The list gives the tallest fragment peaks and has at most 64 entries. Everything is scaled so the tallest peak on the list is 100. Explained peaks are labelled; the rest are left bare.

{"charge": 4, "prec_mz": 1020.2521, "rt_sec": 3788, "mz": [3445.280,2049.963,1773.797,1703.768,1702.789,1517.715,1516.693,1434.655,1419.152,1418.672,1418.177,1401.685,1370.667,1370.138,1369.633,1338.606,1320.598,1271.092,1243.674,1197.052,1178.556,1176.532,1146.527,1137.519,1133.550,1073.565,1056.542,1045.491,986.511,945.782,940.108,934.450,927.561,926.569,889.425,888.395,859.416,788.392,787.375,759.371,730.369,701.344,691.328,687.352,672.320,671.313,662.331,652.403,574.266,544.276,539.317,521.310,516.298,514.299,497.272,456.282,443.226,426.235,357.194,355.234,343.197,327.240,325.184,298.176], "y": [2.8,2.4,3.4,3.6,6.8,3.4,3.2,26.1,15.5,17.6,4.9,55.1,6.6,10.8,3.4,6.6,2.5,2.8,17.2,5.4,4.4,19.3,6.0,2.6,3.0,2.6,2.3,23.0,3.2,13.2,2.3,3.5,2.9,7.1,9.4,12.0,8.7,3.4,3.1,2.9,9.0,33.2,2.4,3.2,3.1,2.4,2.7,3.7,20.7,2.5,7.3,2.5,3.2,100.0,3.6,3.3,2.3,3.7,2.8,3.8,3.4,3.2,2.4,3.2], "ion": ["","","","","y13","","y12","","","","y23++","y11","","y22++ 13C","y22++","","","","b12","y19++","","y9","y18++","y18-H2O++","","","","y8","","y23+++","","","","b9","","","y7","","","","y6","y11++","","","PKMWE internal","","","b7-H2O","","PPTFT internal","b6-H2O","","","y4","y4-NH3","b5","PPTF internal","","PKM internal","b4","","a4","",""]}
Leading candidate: GIAITTIKQGMEPPTFTGWFQAWDPKMWETDPLER [0.90]
Formula: C188H277N45O53S2; Theoretical neutral mass: 4076.9805 Da; Backbone bonds with an ion: 15 of 34; Source protein: Gelsolin (LOC106584171, A0A1S3PAL0); Position in protein: 681-715; Taxon: Salmo salar; Precursor neutral mass: 4076.979 Da; Order not shown by the fragments: G1-I4, T6-Q9, G10-E12, P14-F16, G18-A22, P25-K26, T30-D31, P32-R35

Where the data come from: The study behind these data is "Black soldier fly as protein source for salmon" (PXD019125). This sample is of Salmo salar origin. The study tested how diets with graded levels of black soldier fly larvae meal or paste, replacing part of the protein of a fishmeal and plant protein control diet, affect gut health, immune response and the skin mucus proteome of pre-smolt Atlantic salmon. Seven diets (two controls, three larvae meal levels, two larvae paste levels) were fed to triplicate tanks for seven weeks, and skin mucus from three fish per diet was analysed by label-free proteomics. Conditions of this sample: material: skin mucus; time: 7 weeks of feeding. Digested with trypsin. Acquisition: HCD on Q Exactive.